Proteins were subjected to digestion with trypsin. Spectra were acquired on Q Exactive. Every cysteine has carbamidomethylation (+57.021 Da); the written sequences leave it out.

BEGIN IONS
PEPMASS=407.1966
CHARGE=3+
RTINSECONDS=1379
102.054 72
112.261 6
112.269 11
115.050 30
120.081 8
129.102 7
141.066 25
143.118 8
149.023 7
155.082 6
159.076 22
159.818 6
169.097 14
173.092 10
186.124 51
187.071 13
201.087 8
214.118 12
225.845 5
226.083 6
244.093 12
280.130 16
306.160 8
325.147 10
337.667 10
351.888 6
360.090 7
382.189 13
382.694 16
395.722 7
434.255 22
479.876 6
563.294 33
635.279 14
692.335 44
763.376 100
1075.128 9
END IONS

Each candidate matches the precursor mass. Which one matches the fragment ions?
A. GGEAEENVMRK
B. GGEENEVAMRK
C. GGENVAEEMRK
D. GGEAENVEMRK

Answer: C

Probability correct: 0.99
Marked peaks:
mz,ion
763.376,y6
102.054,E immonium
186.124,int(NV-CO)
692.335,y5
563.294,y4
115.050,b2
159.076,int(GE-CO)
434.255,y3
187.071,int(GE)
382.189,y6^2+
244.093,b3
214.118,int(NV)
173.092,int(AE-CO)
337.667,y5-H2O^2+
201.087,int(AE)
129.102,y1-H2O
226.083,b3-H2O